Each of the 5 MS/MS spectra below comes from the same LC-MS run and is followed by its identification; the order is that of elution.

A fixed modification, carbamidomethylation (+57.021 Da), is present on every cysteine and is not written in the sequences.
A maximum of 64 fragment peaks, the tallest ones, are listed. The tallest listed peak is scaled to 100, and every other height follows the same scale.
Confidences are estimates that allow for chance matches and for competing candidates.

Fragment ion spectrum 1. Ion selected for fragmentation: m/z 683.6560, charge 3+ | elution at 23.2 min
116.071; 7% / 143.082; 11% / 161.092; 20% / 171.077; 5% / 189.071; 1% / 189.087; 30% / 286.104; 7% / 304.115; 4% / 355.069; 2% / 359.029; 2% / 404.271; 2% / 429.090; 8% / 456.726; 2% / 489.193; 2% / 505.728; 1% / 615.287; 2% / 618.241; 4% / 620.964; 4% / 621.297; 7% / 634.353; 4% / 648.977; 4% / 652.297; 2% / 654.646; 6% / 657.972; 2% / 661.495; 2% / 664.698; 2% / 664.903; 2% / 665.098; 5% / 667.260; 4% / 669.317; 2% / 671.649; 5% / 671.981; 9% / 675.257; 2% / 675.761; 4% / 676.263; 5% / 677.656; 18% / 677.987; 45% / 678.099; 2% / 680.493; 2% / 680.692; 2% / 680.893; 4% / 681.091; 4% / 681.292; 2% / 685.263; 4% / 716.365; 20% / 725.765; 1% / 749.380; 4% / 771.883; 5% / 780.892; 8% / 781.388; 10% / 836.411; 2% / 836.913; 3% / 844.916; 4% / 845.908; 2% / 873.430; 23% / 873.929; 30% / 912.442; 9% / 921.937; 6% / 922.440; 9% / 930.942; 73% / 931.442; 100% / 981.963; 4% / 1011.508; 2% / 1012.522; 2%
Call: STDGQEPHSVVYDTSNGKK, almost certain, 99%
Elemental formula: C85H133N25O34
Measured neutral mass: 2047.946 Da
Peaks accounted for:
| m/z | ion |
|---|---|
| 931.442 | y(17)++ iso1 |
| 930.942 | y(17)++ |
| 677.987 | p-NH3+++ |
| 189.087 | b(2) |
| 873.929 | y(16)++ iso1 |
| 873.430 | y(16)++ |
| 161.092 | a(2) |
| 716.365 | y(13)++ |
| 677.656 | p-H2O+++ |
| 781.388 | y(14)++ iso1 |
| 912.442 | y(8) |
| 922.440 | y(17)-H2O++ iso1 |
| 780.892 | y(14)++ |
| 621.297 | y(17)+++ iso1 |
| 286.104 | b(3)-H2O |
| 654.646 | y(18)+++ |
| 921.937 | y(17)-H2O++ |
| 171.077 | b(2)-H2O |
| 771.883 | y(14)-H2O++ |
| 749.380 | y(7) |
| 634.353 | y(6) |
| 304.115 | b(3) |
| 844.916 | y(15)++ |
| 620.964 | y(17)+++ |
| 618.241 | b(6) |
| 836.913 | y(15)-NH3++ iso1 |
| 836.411 | y(15)-NH3++ |
| 456.726 | y(8)++ |
| 489.193 | b(5) |
| 1011.508 | y(9) |

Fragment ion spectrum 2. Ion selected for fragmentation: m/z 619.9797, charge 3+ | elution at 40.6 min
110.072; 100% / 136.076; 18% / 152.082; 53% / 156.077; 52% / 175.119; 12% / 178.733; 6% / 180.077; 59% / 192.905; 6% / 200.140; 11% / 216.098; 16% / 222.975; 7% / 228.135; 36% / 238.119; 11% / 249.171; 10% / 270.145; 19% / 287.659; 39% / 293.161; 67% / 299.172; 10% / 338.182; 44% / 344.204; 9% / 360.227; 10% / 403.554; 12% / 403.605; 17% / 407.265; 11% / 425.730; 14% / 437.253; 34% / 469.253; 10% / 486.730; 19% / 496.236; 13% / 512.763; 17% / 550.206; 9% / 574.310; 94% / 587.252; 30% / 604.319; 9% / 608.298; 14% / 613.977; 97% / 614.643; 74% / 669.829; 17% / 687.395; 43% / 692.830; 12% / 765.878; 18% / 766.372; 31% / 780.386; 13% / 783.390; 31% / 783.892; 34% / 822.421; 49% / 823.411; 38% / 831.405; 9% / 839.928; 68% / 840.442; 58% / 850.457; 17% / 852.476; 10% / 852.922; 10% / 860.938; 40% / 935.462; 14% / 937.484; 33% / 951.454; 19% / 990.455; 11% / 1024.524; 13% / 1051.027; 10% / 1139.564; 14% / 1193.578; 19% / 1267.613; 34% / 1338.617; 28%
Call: [Acetyl]-HLNLAENSSYIHVYR, almost certain, 99%
Elemental formula: C83H124N24O25
Measured neutral mass: 1856.917 Da
Peaks accounted for:
| m/z | ion |
|---|---|
| 110.072 | immonium H |
| 613.977 | p-H2O+++ |
| 574.310 | y(4) |
| 839.928 | y(14)++ |
| 293.161 | b(2) |
| 180.077 | b(1) |
| 152.082 | a(1) |
| 338.182 | y(2) |
| 687.395 | y(5) |
| 287.659 | y(4)++ |
| 228.135 | internal LN |
| 1267.613 | y(10) |
| 437.253 | y(3) |
| 783.892 | y(13)++ iso1 |
| 937.484 | y(7) |
| 783.390 | y(13)++ |
| 136.076 | immonium Y |
| 850.457 | y(6) |
| 669.829 | y(11)++ |
| 512.763 | y(8)++ |
| 425.730 | y(6)++ |
| 1024.524 | y(8) |
| 496.236 | b(9)-NH3++ |
| 175.119 | y(1) |
| 200.140 | internal LN-CO |
| 990.455 | b(9)-H2O |
| 469.253 | y(7)++ |
| 299.172 | internal NLA |
| 344.204 | y(5)++ |

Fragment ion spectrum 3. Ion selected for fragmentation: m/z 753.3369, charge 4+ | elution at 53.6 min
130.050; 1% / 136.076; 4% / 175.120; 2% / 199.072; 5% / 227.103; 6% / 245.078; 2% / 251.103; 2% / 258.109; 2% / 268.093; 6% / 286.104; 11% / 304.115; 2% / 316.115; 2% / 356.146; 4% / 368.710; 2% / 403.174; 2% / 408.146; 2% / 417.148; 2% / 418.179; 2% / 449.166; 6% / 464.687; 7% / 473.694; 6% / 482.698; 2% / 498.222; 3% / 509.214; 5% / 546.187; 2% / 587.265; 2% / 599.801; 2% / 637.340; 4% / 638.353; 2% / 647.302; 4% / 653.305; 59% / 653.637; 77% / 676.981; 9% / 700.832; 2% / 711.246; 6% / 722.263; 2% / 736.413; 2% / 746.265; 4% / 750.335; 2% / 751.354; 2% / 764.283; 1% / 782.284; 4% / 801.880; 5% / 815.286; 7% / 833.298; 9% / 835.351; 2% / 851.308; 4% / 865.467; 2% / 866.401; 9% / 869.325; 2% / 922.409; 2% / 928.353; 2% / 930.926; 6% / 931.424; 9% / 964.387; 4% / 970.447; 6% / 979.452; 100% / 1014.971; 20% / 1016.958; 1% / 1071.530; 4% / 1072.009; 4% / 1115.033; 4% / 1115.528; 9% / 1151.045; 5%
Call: [Acetyl]-SSSYDEASLAPEETTDSFWEVGNYKR, almost certain, 99%
Elemental formula: C131H188N32O50
Measured neutral mass: 3009.318 Da
Peaks accounted for:
| m/z | ion |
|---|---|
| 979.452 | y(16)++ |
| 653.637 | y(16)+++ iso1 |
| 653.305 | y(16)+++ |
| 1014.971 | y(17)++ |
| 286.104 | b(3)-H2O |
| 931.424 | y(15)++ iso1 |
| 1115.528 | y(19)++ iso1 |
| 866.401 | y(14)++ |
| 676.981 | y(17)+++ |
| 970.447 | y(16)-H2O++ |
| 930.926 | y(15)++ |
| 227.103 | internal PE |
| 711.246 | b(6) |
| 449.166 | b(4)-H2O |
| 199.072 | b(2)-H2O |
| 801.880 | y(13)++ |
| 136.076 | immonium Y |
| 637.340 | y(5) |
| 782.284 | b(7) |
| 1115.033 | y(19)++ |
| 964.387 | b(9)-H2O |
| 851.308 | b(8)-H2O |
| 1071.530 | y(18)++ |
| 356.146 | internal PEE |
| 304.115 | b(3) |
| 922.409 | y(15)-NH3++ |
| 736.413 | y(6) |
| 865.467 | y(7) |
| 751.354 | y(12)++ |
| 245.078 | internal DE |
| 869.325 | b(8) |
| 599.801 | y(9)++ |
| 316.115 | internal DEA |
| 368.710 | y(6)++ |
| 251.103 | internal SY |
| 700.832 | y(11)++ |
| 175.120 | y(1) |
| 764.283 | b(7)-H2O |
| 130.050 | b(1) |

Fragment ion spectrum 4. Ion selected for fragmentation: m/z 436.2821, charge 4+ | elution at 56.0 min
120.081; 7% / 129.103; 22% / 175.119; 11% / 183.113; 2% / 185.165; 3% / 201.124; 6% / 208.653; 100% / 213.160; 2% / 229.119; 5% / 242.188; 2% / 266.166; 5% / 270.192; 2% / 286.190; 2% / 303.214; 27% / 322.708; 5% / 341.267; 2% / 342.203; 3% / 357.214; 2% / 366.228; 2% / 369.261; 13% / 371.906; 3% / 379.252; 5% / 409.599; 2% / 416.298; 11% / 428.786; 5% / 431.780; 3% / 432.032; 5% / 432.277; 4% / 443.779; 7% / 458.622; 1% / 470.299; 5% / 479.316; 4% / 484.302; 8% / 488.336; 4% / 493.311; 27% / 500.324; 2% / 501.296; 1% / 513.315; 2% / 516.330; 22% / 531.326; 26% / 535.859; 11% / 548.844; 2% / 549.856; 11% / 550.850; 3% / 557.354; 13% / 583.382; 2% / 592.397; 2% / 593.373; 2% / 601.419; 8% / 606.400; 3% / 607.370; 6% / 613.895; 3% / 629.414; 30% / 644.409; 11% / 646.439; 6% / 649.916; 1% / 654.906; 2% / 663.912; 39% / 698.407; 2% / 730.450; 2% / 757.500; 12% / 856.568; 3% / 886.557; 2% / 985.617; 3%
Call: RLVFLKEVLLDIKR, almost certain, 99%
Elemental formula: C82H144N22O19
Measured neutral mass: 1741.099 Da
Peaks accounted for:
| m/z | ion |
|---|---|
| 208.653 | y(3)++ |
| 663.912 | b(11)++ |
| 629.414 | b(5) |
| 493.311 | b(8)++ |
| 303.214 | y(2) |
| 531.326 | y(4) |
| 516.330 | b(4) |
| 557.354 | y(9)++ |
| 369.261 | b(3) |
| 416.298 | y(3) |
| 549.856 | b(9)++ |
| 644.409 | y(5) |
| 175.119 | y(1) |
| 601.419 | a(5) |
| 443.779 | b(7)++ |
| 120.081 | immonium F |
| 201.124 | internal EV-CO |
| 322.708 | y(5)++ |
| 428.786 | y(7)++ |
| 470.299 | internal LKEV |
| 229.119 | internal EV |
| 266.166 | y(4)++ |
| 432.032 | p-H2O++++ iso1 |
| 488.336 | a(4) |
| 371.906 | y(9)+++ |
| 342.203 | internal EVL |
| 985.617 | b(8) |
| 431.780 | p-H2O++++ |
| 185.165 | internal LV-CO |
| 613.895 | y(10)++ |
| 606.400 | b(10)++ |
| 856.568 | y(7) |
| 886.557 | b(7) |
| 513.315 | y(4)-H2O |
| 341.267 | a(3) |
| 548.844 | y(9)-NH3++ |
| 357.214 | internal KEV |
| 213.160 | internal LV |
| 270.192 | b(2) |
| 286.190 | y(7)+++ |
| 654.906 | b(11)-H2O++ |
| 409.599 | y(10)+++ |
| 242.188 | internal LK |
| 458.622 | y(11)+++ |

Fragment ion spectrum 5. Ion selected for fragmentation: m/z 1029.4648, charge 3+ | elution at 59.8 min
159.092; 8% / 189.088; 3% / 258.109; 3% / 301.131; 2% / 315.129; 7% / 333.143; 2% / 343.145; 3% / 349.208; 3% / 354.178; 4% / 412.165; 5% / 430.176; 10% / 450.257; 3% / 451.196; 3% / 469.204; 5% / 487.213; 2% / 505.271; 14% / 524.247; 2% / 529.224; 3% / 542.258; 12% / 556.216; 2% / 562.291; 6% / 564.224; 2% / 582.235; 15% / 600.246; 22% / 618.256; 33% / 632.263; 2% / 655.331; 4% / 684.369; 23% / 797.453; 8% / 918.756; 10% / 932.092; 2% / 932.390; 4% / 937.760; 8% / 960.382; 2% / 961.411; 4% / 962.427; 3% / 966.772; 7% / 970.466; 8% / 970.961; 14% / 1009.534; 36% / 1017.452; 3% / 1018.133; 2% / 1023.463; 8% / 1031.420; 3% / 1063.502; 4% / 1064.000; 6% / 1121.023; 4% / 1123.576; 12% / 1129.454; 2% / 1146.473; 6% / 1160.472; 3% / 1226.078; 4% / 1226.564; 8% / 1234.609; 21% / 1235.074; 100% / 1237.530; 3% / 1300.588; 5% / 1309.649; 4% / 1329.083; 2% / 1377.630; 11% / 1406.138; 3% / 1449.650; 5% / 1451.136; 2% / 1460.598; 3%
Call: STSGPGMPMNWPQ[Deamidated]FEEWNPDLPHTTTK, highly likely, 95%
Elemental formula: C137H196N34O44S2
Measured neutral mass: 3085.373 Da
Peaks accounted for:
| m/z | ion |
|---|---|
| 1235.074 | y(20)++ |
| 1009.534 | y(9) |
| 618.256 | b(7) |
| 684.369 | y(6) |
| 600.246 | b(7)-H2O |
| 505.271 | y(9)++ |
| 970.961 | y(16)++ |
| 1123.576 | y(10) |
| 1377.630 | y(23)++ |
| 430.176 | internal EWN |
| 797.453 | y(7) |
| 1226.564 | y(20)-NH3++ |
| 159.092 | immonium W |
| 937.760 | y(24)+++ |
| 1023.463 | p-H2O+++ |
| 966.772 | y(25)+++ |
| 315.129 | b(4)-H2O |
| 1064.000 | y(17)++ |
| 1146.473 | b(11) |
| 562.291 | y(10)++ |
| 412.165 | internal EWN-H2O |
| 1300.588 | y(21)++ |
| 469.204 | b(6)-H2O |
| 1449.650 | y(25)++ |
| 1309.649 | y(11) |
| 655.331 | y(11)++ |
| 1121.023 | y(18)++ |
| 189.088 | b(2) |
| 343.145 | internal PMN |
| 529.224 | internal PMNW |
| 450.257 | y(4) |
| 258.109 | b(3)-H2O |
| 1406.138 | y(24)++ |
| 349.208 | y(3) |
| 487.213 | b(6) |
| 1329.083 | y(22)++ |
| 1129.454 | b(11)-NH3 |
| 333.143 | b(4) |
| 301.131 | internal NW |
| 960.382 | b(10) |

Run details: The biological source of the sample is Homo sapiens. The protease used was trypsin. Tandem mass spectra were obtained by HCD.